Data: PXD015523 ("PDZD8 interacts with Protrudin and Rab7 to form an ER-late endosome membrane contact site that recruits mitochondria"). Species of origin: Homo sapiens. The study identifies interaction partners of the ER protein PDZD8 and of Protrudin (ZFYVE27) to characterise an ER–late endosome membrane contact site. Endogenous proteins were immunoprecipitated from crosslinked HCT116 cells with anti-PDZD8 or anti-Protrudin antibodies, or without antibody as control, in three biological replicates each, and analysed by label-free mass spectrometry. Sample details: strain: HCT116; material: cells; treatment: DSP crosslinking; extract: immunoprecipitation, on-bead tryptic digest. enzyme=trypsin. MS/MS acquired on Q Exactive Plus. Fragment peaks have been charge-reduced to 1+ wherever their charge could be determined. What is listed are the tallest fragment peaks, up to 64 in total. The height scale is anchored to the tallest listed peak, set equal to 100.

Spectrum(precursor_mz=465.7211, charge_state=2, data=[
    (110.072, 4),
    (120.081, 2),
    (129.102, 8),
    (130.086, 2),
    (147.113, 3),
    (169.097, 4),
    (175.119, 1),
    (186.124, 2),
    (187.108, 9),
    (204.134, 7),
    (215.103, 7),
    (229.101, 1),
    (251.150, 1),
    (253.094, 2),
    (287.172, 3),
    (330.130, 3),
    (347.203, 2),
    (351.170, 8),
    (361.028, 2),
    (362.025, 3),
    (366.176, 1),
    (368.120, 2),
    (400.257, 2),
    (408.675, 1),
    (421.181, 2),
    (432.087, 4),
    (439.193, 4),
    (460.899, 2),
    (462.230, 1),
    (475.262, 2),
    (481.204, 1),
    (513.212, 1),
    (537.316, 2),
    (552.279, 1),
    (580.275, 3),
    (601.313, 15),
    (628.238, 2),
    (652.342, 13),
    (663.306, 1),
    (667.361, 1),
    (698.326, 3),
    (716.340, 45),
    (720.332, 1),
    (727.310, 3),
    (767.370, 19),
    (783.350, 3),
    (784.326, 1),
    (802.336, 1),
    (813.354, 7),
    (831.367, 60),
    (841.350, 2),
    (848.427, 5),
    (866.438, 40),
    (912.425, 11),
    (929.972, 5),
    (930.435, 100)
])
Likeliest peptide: VDDHLM[+15.9949]GK [firm]
PTMs: oxidation on M6
Elemental formula: C38H63N11O14S
Theoretical neutral mass: 929.4277 Da
Matched intensity: 77%
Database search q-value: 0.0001
Organism: Homo sapiens
Stretches of unproven order: H4-L5
Assignments: 147.113 y1; 204.134 y2; 351.170 y3; 601.313 y5; 716.340 y6; 831.367 y7; 215.103 b2; 330.130 b3; 580.275 b5; 727.310 b6; 784.326 b7; 129.102 y1-H2O; 130.086 y1-NH3; 186.124 y2-H2O; 287.172 y3-CH4SO; 400.257 y4-CH4SO; 537.316 y5-CH4SO; 652.342 y6-CH4SO; 698.326 y6-H2O; 767.370 y7-CH4SO; 813.354 y7-H2O; 663.306 b6-CH4SO; 720.332 b7-CH4SO; 187.108 a2; 552.279 a5; 930.435 precursor; 251.150 internal-HL; 253.094 internal-DH; 366.176 internal-DHL; 368.120 internal-DDH; 481.204 internal-DDHL; 513.212 internal-DHLM[+15.9949]; 110.072 imm(H)